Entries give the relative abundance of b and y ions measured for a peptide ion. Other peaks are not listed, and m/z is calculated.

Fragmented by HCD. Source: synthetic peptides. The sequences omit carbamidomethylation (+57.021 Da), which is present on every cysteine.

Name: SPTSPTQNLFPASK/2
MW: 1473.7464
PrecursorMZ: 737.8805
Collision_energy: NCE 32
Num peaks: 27
147.113 6 y1
185.092 25 b2
234.145 21 y2
286.140 15 b3
305.182 7 y3
373.172 14 b4
402.235 100 y4
452.748 1 y8++
470.225 1 b5
503.272 2 y9++
549.303 25 y5
551.798 22 y10++
571.272 1 b6
595.314 7 y11++
662.387 7 y6
694.364 7 y13++
699.331 2 b7
776.430 10 y7
813.374 3 b8
904.489 6 y8
926.458 4 b9
1005.536 8 y9
1073.526 4 b10
1102.589 49 y10
1189.621 16 y11
1241.616 1 b12
1290.669 11 y12

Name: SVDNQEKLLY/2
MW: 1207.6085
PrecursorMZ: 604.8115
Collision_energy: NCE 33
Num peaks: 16
182.081 83 y1
187.108 48 b2
295.165 24 y2
302.135 13 b3
401.190 3 b7++
416.178 9 b4
536.344 17 y4
544.236 14 b5
665.387 12 y5
673.279 23 b6
793.445 6 y6
801.374 27 b7
907.488 6 y7
914.458 100 b8
1022.515 26 y8
1027.542 18 b9

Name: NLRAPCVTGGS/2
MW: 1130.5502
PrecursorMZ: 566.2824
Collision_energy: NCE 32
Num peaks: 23
106.050 30 y1
163.071 37 y2
220.093 15 y3
228.134 11 b2
276.666 5 b5++
321.140 39 y4
356.682 39 b6++
384.235 28 b3
406.216 10 b7++
420.209 4 y5
455.272 33 b4
456.740 31 b8++
485.250 13 b9++
513.761 11 b10++
552.325 6 b5
677.292 9 y7
712.356 86 b6
748.329 3 y8
811.424 100 b7
904.431 28 y9
912.472 66 b8
969.493 29 b9
1026.515 8 b10

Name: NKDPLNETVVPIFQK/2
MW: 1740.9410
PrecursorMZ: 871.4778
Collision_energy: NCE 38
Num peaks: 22
147.113 13 y1
243.145 25 b2
275.171 15 y2
358.172 42 b3
422.240 49 y3
455.225 5 b4
456.725 1 b8++
535.324 5 y4
568.309 5 b5
632.377 100 y5
682.352 1 b6
731.445 16 y6
811.394 3 b7
830.513 4 y7
912.442 3 b8
931.561 6 y8
1011.511 6 b9
1060.604 3 y9
1110.579 5 b10
1174.647 4 y10
1320.716 1 b12
1384.783 4 y12

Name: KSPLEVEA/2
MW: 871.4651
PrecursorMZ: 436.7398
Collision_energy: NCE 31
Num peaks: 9
216.134 10 b2
219.098 17 y2
278.160 5 b5++
313.187 5 b3
318.166 5 y3
426.271 17 b4
555.314 100 b5
654.382 70 b6
783.425 21 b7

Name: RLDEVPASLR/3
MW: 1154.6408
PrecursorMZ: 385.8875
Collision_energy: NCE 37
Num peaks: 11
175.119 27 y1
270.192 6 b2
272.166 11 y5++
288.203 4 y2
375.235 20 y3
385.219 100 b3
386.222 21 y7++
446.272 46 y4
514.262 78 b4
543.325 52 y5
613.330 6 b5